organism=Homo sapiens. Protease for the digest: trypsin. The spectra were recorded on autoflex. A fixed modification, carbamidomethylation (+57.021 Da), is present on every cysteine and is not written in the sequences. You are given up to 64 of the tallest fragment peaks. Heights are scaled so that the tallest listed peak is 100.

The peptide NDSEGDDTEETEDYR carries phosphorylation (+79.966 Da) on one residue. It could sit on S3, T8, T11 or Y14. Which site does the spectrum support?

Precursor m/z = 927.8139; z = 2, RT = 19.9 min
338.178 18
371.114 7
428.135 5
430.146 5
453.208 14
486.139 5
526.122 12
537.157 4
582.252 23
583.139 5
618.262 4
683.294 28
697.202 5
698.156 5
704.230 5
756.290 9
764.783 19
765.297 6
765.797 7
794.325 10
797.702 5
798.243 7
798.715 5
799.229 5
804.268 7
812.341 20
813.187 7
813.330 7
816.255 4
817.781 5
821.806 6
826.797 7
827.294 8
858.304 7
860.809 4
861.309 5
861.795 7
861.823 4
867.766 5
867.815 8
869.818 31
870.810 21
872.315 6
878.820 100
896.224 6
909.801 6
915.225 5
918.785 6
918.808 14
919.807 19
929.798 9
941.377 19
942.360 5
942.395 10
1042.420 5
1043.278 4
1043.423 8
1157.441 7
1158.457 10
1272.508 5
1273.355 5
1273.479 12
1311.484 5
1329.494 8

The ion evidence from b_4 at 526.122, b_7 at 813.187 and y_11 at 1329.494 matches a modified S3 and not a modification on T8. The observation of y_5 at 683.294, y_6 at 812.341 and y_7 at 941.377 is consistent with S3 and inconsistent with T11. Localization to S3 is in line with y_4 at 582.252, y_5 at 683.294 and y_6 at 812.341; localization to Y14 is not. NDS(+79.97)EGDDTEETEDYR, modified at S3.

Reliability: 99%
Marked peaks: {"878.820": "parent-H3PO4++", "683.294": "y_5", "582.252": "y_4", "812.341": "y_6", "941.377": "y_7", "338.178": "y_2", "918.808": "parent-H2O++", "453.208": "y_3", "526.122": "b_4", "794.325": "y_6-H2O", "1329.494": "y_11", "804.268": "y_13-H2O++", "813.187": "b_7", "1157.441": "y_9", "861.795": "y_14-H2O++", "821.806": "y_14-H3PO4++", "896.224": "b_8-H2O", "1042.420": "y_8", "1273.355": "b_11", "583.139": "b_5", "1311.484": "y_11-H2O", "428.135": "b_4-H3PO4", "1272.508": "y_10", "698.156": "b_6", "1043.278": "b_9", "816.255": "b_8-H3PO4"}